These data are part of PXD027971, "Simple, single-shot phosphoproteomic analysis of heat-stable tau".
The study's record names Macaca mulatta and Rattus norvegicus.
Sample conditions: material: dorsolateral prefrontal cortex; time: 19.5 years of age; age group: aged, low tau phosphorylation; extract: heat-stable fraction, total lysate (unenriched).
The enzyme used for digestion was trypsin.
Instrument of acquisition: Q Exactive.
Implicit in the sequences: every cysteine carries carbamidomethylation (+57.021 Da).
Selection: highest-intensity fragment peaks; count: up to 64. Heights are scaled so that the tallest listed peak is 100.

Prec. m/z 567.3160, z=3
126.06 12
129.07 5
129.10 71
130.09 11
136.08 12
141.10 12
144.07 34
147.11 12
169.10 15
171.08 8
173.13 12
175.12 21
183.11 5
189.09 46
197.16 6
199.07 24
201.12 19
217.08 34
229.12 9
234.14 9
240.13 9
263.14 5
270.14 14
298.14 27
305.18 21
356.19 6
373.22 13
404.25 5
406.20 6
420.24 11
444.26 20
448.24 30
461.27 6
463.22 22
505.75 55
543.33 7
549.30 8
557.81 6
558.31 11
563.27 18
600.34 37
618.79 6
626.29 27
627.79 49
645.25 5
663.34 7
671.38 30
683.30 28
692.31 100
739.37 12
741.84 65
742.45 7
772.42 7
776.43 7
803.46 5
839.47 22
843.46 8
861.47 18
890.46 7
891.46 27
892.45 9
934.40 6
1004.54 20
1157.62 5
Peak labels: [(175.12, "y1"), (373.22, "y3"), (444.26, "y4"), (543.33, "y5"), (600.34, "y6"), (671.38, "y7"), (839.47, "y9"), (420.24, "y9 2+"), (861.47, "b9"), (1157.62, "b13"), (356.19, "y3-NH3"), (772.42, "b8-H2O"), (843.46, "b9-H2O")]
Call: KTTTLSGTAPAAGVAPTR, 90%
Formula: C72H126N22O25; Calculated mass: 1698.9264 Da; Precursor error: -0.2 ppm; Bond coverage: 7 of 17; Order not fixed by the main ion series: K1-A9, P10-A11, P16-T17
Probably mixed in: DTVEEDDRIYGGSSR (3+, m/z 566.92): b2 217.08, y4 406.20, y5 463.22, y6 626.29, y7 739.37